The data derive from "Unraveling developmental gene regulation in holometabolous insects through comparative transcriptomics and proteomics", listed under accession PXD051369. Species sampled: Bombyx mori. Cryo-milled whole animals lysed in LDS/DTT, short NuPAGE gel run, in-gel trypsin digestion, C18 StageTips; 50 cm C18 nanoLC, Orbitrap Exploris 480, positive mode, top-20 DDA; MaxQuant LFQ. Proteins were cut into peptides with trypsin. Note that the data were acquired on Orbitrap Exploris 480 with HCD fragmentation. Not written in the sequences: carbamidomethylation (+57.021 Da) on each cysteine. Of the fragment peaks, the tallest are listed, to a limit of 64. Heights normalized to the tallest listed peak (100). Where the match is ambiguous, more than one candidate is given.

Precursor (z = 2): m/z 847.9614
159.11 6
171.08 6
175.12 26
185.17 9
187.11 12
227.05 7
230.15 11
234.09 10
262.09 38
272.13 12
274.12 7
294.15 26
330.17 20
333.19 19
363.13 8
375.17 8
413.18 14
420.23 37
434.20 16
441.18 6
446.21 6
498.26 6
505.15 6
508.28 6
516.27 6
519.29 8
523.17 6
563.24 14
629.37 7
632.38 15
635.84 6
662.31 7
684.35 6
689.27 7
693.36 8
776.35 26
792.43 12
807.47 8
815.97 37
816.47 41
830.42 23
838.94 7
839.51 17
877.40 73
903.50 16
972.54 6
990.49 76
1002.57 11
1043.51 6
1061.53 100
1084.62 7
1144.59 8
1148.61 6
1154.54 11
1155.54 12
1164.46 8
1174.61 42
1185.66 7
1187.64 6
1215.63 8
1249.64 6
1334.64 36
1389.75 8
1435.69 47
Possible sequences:
  KLGFTGSTPIGQTIM[+15.9949]K (strong)
Modified residues: oxidation on M15; Calculated monoisotopic mass: 1693.9073 Da; Error: +0.6 ppm; Matched intensity: 21%; Protein: 10-formyltetrahydrofolate dehydrogenase (A0A8R2M4A7); Location: 669-684; Protein's organism: Bombyx mori; Neutral mass: 1693.908 Da; Residues whose order the peaks leave open: K1-F4, G6-T8, P9-I10, G11-Q12, T13-I14, M15-K16
Peak assignments: [(294.15, "y2 +M[+15.9949]K"), (508.28, "y4 +TI"), (693.36, "y6 +GQ"), (903.50, "y8 +PI"), (1148.61, "y11 +GST"), (1249.64, "y12 +T"), (792.43, "b8"), (1002.57, "b10 +PI"), (1187.64, "b12 +GQ"), (230.15, "y2-64"), (629.37, "y6-64"), (839.51, "y8-64"), (1389.75, "y14-64"), (635.84, "b13-18^2+"), (815.97, "precursor-64^2+"), (816.47, "precursor-64^2+ 13C")]